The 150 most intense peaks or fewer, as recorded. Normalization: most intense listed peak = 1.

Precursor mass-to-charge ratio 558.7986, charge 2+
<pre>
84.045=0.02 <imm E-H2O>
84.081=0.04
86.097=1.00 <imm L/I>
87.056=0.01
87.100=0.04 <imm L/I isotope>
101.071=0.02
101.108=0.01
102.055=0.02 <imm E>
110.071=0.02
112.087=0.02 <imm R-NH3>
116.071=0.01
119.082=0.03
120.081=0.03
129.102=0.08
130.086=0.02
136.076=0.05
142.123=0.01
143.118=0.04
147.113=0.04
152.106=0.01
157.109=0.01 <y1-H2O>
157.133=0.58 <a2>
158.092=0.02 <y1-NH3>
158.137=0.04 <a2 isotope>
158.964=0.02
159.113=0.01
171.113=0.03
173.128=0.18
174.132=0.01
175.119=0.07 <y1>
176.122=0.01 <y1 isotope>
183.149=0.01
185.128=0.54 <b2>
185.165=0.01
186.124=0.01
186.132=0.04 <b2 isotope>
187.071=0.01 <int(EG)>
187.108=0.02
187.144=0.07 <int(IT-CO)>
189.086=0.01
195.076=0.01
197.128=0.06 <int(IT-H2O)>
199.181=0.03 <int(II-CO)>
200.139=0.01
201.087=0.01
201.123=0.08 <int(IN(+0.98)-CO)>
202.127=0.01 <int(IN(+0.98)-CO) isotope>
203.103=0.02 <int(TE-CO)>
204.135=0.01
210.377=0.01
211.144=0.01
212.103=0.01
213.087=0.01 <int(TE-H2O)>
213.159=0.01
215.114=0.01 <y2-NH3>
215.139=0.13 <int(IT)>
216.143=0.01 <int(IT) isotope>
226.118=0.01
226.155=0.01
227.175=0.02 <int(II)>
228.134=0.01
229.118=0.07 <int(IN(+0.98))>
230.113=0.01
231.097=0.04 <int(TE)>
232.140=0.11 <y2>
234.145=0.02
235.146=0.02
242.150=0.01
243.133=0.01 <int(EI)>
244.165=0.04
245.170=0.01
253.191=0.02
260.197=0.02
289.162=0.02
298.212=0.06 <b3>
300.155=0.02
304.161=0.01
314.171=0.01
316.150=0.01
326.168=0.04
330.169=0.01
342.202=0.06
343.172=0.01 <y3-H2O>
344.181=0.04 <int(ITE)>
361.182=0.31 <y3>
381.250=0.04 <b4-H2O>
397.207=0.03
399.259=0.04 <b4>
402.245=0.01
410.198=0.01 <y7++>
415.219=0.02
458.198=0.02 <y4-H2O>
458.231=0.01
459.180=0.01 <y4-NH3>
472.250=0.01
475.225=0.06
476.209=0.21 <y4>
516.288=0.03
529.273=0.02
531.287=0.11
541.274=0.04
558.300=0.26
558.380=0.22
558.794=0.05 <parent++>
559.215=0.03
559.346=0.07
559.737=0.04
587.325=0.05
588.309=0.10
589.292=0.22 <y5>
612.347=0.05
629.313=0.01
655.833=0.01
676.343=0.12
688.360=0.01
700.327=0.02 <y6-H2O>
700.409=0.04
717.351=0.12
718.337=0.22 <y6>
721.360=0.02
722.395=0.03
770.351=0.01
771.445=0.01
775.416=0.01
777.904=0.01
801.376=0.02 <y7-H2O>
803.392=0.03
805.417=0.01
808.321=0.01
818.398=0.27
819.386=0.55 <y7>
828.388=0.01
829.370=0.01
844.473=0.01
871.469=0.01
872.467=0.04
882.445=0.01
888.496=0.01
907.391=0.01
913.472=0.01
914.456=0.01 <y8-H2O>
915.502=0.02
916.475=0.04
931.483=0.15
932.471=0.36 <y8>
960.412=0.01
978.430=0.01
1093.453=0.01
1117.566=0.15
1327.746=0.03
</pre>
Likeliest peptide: AIITEIN(+0.98)EGR
Confidence: very high
Next best: n/a
Elemental formula: C47H81N13O18
Monoisotopic mass: 1115.5823 Da
Cleavages seen: 8 of 9
Source protein: Fumarate reductase flavoprotein subunit (frdA, A0A2K5AQ17)
Residues: 295-304
Precursor neutral mass: 1115.583 Da

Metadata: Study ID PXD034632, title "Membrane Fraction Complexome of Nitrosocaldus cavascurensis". Origin (species): Candidatus Nitrosocaldus cavascurensis. Recorded for this sample: material: cell membrane fraction; medium: freshwater medium with 1 mM ammonium chloride and 1 mM pyruvate; setting: bioreactor batch culture at 68 °C, pH 7.0; extract: n-dodecyl-beta-D-maltoside solubilized membrane proteins, blue-native PAGE gel bands. The peptides result from digestion with trypsin. The instrument was Q Exactive HF. The peak lists were processed by MaxQuant, which moves fragments of known charge to their 1+ m/z.